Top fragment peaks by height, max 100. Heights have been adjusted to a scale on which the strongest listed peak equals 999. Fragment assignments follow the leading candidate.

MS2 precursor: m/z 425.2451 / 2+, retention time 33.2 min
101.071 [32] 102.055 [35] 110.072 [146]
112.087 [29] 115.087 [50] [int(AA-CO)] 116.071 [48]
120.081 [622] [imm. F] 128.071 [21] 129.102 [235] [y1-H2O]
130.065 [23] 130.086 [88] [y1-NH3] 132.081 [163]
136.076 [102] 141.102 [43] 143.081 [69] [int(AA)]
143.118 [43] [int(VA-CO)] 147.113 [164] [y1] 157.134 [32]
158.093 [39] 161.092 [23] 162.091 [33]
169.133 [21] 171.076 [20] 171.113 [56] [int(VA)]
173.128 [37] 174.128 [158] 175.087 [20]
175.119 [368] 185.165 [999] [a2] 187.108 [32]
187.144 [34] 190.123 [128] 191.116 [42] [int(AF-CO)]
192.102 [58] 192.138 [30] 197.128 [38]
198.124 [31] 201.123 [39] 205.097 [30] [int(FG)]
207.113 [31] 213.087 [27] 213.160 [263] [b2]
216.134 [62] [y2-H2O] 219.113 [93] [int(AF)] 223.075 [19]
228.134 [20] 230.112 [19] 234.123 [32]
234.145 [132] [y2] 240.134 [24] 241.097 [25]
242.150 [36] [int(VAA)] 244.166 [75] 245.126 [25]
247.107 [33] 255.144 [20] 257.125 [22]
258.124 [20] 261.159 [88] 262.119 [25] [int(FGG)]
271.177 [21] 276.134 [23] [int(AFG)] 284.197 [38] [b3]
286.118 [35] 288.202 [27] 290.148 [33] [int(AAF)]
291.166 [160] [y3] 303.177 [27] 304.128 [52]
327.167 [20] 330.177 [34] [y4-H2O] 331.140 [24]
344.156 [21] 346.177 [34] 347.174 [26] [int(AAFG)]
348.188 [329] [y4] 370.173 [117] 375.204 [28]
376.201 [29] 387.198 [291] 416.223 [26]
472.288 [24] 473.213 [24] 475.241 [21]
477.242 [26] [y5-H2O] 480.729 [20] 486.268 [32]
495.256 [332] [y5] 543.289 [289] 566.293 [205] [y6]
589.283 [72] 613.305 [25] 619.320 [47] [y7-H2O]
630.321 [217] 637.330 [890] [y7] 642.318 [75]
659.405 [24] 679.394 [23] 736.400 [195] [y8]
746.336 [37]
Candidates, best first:
#1 IVAAFGGSK | 0.99
Molecular formula: C39H64N10O11; Mass error: +0.1 ppm; Matched intensity: 58%; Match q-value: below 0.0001; Protein: LD21662p (anon-WO0172774.118, Q9VSW7); Location: 78-86

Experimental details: The analysed material came from Drosophila melanogaster. The peptides result from digestion with trypsin. Instrument: Q Exactive (fragmentation by HCD).